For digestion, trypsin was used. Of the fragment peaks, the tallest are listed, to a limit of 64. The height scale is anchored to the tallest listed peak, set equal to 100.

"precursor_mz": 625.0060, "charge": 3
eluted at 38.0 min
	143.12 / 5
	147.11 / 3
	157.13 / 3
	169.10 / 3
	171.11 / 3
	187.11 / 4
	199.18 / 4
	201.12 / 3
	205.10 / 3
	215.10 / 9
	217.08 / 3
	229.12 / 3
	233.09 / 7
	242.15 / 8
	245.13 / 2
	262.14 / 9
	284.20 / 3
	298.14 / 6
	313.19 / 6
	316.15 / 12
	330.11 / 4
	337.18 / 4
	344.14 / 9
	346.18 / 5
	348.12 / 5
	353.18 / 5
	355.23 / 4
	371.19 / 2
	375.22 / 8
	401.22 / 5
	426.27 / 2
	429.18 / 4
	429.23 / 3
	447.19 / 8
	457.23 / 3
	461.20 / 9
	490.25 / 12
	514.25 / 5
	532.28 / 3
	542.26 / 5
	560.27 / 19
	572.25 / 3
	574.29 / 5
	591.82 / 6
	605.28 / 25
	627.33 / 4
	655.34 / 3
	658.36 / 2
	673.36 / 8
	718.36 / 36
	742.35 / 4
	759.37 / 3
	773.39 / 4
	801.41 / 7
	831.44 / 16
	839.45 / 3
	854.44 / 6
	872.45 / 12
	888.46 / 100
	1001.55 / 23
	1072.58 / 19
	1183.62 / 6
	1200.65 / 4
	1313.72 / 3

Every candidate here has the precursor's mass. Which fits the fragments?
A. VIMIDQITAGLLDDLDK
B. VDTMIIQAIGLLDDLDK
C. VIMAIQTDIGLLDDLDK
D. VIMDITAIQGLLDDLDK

B: VDTMIIQAIGLLDDLDK. Matches (b and y ions) = 8 for A, 19 for B, 11 for C and 10 for D.

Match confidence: almost certain, 99%
Labelled peaks:
y_1	147.11
y_2	262.14
y_3	375.22
y_4	490.25
y_5	605.28
y_6	718.36
y_7	831.44
y_8	888.46
y_9	1001.55
y_10	1072.58
y_11	1200.65
y_12	1313.72
b_2	215.10
b_3	316.15
b_4	447.19
b_5	560.27
b_6	673.36
b_7	801.41
b_8	872.45
y_11-NH3	1183.62
y_11-H2O++	591.82
b_3-H2O	298.14
b_4-H2O	429.18
b_5-H2O	542.26
b_6-H2O	655.34
b_8-H2O	854.44
a_2	187.11
a_5	532.28
IG-CO internal	143.12
IG internal	171.11
LD-CO internal	201.12
TM-CO internal	205.10
DT internal	217.08
LD internal	229.12
TM internal	233.09
IQ internal	242.15
MI internal	245.13
IGL internal	284.20
IQA internal	313.19
DTM-H2O internal	330.11
LDD internal	344.14
TMI internal	346.18
DTM internal	348.12
IIQ internal	355.23
IIQA internal	426.27
LLDD internal	457.23
DTMI internal	461.20